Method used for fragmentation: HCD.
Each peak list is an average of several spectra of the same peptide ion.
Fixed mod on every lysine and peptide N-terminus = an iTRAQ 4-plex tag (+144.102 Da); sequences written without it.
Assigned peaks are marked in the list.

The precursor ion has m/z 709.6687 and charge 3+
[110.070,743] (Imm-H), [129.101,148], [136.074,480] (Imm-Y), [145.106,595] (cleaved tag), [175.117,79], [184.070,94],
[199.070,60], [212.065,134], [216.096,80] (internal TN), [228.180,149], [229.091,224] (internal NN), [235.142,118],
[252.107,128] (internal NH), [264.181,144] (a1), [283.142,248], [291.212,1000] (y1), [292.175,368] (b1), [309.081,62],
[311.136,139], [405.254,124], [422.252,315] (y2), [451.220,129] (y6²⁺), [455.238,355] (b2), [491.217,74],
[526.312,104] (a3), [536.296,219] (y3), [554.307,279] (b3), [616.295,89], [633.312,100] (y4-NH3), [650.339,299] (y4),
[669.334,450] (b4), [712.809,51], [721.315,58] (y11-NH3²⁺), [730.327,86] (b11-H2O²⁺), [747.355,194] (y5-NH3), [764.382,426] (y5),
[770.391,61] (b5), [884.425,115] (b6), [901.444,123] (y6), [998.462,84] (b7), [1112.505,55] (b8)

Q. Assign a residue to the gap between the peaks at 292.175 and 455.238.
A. The interval measures 163.063 and matches tyrosine (Y), residue mass 163.063.

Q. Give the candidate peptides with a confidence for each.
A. FYVDTNNNNHNNNMK (very high)

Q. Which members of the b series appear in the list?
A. b1, b2, b3, b4, b5, b6, b7 and b8.

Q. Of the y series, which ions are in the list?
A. y1, y2, y3, y4, y5 and y6.

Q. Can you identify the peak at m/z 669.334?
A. m/z 669.334 is labelled b4, which refers to the first 4 residues (FYVD), charge 1+.

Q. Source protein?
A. Putative histone-lysine N-methyltransferase 1 (SET1, C6KTD2), residues 1066 to 1080.